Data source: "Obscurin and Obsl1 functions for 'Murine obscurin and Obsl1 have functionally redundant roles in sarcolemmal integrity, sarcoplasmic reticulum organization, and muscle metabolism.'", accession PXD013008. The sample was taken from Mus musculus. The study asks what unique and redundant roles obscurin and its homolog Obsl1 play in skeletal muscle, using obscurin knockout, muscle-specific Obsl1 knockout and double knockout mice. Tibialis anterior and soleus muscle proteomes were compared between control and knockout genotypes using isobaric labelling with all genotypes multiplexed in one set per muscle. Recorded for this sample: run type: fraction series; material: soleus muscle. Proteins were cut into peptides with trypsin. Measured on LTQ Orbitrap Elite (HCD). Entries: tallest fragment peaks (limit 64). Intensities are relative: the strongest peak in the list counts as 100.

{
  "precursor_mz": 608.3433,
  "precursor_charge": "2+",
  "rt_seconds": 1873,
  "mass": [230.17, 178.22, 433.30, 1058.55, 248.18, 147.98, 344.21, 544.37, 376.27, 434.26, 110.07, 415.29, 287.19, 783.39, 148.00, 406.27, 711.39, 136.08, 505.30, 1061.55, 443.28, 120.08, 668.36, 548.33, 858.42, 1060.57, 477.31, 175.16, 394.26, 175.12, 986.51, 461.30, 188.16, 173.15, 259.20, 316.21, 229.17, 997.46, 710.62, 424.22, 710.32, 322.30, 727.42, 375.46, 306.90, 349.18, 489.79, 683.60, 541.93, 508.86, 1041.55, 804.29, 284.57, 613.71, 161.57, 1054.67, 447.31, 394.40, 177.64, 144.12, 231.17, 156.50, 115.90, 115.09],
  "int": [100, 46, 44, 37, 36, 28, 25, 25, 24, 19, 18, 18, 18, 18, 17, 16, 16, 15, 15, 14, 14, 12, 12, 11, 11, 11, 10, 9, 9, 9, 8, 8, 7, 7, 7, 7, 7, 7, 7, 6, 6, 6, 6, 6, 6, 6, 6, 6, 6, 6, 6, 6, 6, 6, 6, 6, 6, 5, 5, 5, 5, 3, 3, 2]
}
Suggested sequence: [+229.1629]-GFAYDGK[+229.1629]
How sure: 0.99
Runners-up: none in contention
Mods: a TMT 6/10/11-plex tag on the N-terminus and a TMT 6/10/11-plex tag on K7; Monoisotopic mass: 1214.6701 Da; Mass error: +1.6 ppm; Protein: Neurolysin, mitochondrial (Nln, Q91YP2); Organism: Mus musculus
Marked peaks: 230.17 = whole tag | 433.30 = y2 | 376.27 = y1 | 434.26 = b2 | 415.29 = y2-18 | 287.19 = b1 | 783.39 = b5 | 406.27 = a2 | 711.39 = y4 | 136.08 = Imm-Y | 505.30 = b3 | 120.08 = Imm-F | 668.36 = b4 | 548.33 = y3 | 477.31 = a3 | 259.20 = a1